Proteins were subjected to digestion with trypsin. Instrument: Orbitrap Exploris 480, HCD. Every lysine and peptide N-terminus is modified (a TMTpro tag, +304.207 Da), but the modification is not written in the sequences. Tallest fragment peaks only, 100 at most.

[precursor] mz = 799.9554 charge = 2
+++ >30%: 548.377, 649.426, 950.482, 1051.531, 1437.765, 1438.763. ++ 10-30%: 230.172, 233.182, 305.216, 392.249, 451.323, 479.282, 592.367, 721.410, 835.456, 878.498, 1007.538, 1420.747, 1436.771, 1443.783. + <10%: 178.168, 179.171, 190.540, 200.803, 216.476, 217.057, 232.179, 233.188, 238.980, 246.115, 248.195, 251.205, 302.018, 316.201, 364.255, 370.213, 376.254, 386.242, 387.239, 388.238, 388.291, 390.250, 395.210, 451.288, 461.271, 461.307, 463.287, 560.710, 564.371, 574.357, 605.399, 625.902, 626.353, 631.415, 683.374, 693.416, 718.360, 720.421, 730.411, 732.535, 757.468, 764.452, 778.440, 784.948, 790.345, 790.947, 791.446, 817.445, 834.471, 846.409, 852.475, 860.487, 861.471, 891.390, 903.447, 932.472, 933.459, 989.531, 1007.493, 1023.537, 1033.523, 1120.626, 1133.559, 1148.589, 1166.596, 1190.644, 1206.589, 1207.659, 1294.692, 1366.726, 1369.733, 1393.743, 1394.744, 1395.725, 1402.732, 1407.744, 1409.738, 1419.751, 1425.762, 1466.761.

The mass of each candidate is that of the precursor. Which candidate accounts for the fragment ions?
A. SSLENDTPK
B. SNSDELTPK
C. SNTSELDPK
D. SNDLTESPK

A, which is SSLENDTPK.

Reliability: 0.99
What each peak is: cleaved tag (305.22) | a1 (364.26) | b1 (392.25) | a2 (451.29) | y1 (451.32) | b2-H2O (461.27) | b2 (479.28) | y2 (548.38) | a3 (564.37) | b3-H2O (574.36) | b3 (592.37) | y3-H2O (631.42) | y3 (649.43) | a4 (693.42) | b4 (721.41) | y4 (764.45) | precursor-H2O++ (790.95) | precursor-NH3++ (791.45) | b5-H2O (817.45) | b5 (835.46) | y5-H2O (860.49) | y5-NH3 (861.47) | y5 (878.50) | b6-H2O (932.47) | b6-NH3 (933.46) | b6 (950.48) | y6-H2O (989.53) | y6 (1007.54) | a7 (1023.54) | b7-H2O (1033.52) | b7 (1051.53) | y7 (1120.63) | b8 (1148.59) | y8 (1207.66)